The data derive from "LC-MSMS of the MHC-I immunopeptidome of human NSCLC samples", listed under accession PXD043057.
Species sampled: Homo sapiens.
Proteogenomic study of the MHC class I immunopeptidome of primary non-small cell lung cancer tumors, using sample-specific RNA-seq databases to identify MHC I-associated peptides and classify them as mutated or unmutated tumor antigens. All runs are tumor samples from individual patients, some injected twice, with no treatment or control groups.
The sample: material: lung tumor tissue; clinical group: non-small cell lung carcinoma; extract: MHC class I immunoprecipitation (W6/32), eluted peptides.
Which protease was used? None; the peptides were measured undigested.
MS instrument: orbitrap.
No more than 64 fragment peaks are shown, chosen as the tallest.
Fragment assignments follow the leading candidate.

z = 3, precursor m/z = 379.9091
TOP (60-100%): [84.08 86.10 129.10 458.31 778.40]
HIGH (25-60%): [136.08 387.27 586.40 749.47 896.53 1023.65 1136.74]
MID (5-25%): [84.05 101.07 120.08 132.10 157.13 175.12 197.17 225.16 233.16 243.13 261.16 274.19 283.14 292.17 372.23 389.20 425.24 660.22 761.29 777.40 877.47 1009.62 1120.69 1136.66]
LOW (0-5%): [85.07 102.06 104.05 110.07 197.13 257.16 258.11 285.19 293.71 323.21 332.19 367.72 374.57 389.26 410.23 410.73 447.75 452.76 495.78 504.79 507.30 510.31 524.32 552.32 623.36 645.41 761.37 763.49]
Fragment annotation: y1 +R 175.12, y2 +V 274.19, y3 +I 387.27, y4 +A 458.31, y5 +K 586.40, y5^2 293.71, y6 +Y 749.47, y7 +F 896.53, y8 +L 1009.62, b3 +KLF 389.26, b4 +Y 552.32, y2-17 257.16, y5-17^2 285.19, b2-17 225.16, b3-17 372.23, b6-17^2 367.72, a4 524.32, internal LF-28 233.16, internal LF 261.16, internal YK 292.17, imm(K-17) 84.08, imm(L/I) 86.10, imm(F) 120.08, imm(Y) 136.08
What it could be:
* KLFYKAIVR	99%
Formula: C56H92N14O11
Bond coverage: 8 of 8
Measured neutral mass: 1136.705 Da
Order taken from the database: none